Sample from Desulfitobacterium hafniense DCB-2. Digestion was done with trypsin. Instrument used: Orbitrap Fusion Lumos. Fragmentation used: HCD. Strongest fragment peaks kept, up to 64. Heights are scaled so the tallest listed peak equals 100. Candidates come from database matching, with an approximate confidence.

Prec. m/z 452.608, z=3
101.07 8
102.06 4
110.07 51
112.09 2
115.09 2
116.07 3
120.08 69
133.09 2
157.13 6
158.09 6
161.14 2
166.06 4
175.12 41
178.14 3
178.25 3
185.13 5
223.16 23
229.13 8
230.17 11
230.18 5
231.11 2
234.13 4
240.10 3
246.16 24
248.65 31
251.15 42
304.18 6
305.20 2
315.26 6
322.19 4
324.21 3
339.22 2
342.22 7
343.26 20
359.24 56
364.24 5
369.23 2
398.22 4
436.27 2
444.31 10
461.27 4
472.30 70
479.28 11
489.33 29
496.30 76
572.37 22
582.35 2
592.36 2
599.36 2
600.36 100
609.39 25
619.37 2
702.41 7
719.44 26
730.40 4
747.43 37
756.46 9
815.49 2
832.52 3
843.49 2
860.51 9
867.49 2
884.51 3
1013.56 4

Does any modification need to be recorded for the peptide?
Yes, record a TMT 6/10/11-plex tag on the N-terminus.

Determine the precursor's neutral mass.
Mass (neutral) 1354.802 Da, computed as (m/z − 1.00728) × 3.

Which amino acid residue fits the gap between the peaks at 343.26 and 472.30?
Between the peaks lies a gap of 129.04, matching glutamate (E), for which the residue mass is 129.04.

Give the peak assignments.
101.07 imm. Q; 102.06 imm. E; 110.07 imm. H; 112.09 imm. R-NH3; 120.08 imm. F; 157.13 internal-LA-CO; 158.09 y1-NH3; 175.12 y1; 185.13 internal-LA; 223.16 internal-LH-CO; 229.13 y2-NH3; 230.17 whole tag; 246.16 y2; 248.65 y4++; 251.15 internal-LH; 305.20 y5++; 315.26 a1; 322.19 internal-HLA; 342.22 y3-NH3; 343.26 b1; 359.24 y3; 364.24 internal-LHL; 398.22 internal-FLH; 444.31 a2; 472.30 b2; 479.28 y4-NH3; 496.30 y4; 572.37 a3; 582.35 b3-H2O; 592.36 y5-NH3; 600.36 b3; 609.39 y5; 719.44 a4; 730.40 b4-NH3; 747.43 b4; 756.46 y6; 832.52 a5; 843.49 b5-NH3; 860.51 b5; 867.49 y7-NH3; 884.51 y7; 1013.56 y8

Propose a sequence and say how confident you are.
[+229.1629]-LEQFLHLAR 99%

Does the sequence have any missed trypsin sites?
Zero.

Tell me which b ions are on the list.
b1, b2, b3, b4 and b5.

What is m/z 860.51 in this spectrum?
The ion b5 gives the peak at m/z 860.51; it corresponds to the first 5 residues (LEQFL), charge 1+.

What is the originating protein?
Transcriptional regulator, Crp/Fnr family (Dhaf_0714, B8FVZ2), residues 24 to 32.